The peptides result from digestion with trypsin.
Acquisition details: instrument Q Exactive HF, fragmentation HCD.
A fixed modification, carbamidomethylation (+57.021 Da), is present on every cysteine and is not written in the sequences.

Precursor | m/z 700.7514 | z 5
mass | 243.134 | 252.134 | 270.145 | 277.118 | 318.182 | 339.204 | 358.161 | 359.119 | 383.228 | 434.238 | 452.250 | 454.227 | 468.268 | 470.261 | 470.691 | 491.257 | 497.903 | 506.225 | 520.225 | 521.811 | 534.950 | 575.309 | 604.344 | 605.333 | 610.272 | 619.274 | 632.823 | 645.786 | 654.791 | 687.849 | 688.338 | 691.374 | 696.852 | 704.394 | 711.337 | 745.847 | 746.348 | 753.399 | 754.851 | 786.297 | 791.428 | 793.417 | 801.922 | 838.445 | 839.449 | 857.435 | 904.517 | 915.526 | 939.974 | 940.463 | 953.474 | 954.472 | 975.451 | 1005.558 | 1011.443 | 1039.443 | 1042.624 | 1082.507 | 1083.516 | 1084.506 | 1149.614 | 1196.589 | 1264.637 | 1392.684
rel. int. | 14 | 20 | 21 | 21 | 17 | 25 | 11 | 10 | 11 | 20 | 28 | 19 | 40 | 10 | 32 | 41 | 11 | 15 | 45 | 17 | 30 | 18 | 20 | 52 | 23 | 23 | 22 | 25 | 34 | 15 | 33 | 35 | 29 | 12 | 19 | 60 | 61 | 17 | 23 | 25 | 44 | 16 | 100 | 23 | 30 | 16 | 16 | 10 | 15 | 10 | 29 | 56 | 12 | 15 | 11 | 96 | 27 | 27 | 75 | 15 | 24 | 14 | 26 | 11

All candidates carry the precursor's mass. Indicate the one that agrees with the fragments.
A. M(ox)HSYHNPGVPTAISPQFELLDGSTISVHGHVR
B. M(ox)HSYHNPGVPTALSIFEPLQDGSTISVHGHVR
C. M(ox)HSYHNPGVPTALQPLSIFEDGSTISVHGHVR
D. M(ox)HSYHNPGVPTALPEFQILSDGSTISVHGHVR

Which one? B, M(ox)HSYHNPGVPTALSIFEPLQDGSTISVHGHVR. Matched ions (b and y): 18 for A, 24 for B, 17 for C and 17 for D.

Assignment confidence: 0.99
Peak annotations: 252.13 is PTA-H2O internal; 270.15 is PTA internal; 277.12 is FE internal; 339.20 is PLQ internal; 383.23 is PTAL internal; 452.25 is PGVPT internal; 454.23 is PLQD internal; 468.27 is y4; 470.26 is PTALS internal; 470.69 is b8 2+; 520.23 is b9 2+; 534.95 is y15 3+; 575.31 is y11 2+; 605.33 is y5; 610.27 is b11-H2O 2+; 619.27 is b11 2+; 632.82 is y12 2+; 645.79 is b12-H2O 2+; 654.79 is b12 2+; 687.85 is y13-H2O 2+; 688.34 is y13-NH3 2+; 696.85 is y13 2+; 704.39 is y6; 711.34 is b13 2+; 745.85 is b14-H2O 2+; 746.35 is b14-H2O 2+ isotope; 753.40 is y14 2+; 754.85 is b14 2+; 786.30 is b6; 791.43 is y7; 801.92 is y15 2+; 857.44 is y16-H2O 2+; 904.52 is y8; 939.97 is y17 2+; 1005.56 is y9; 1011.44 is a9; 1039.44 is b9; 1149.61 is y11; 1264.64 is y12; 1392.68 is y13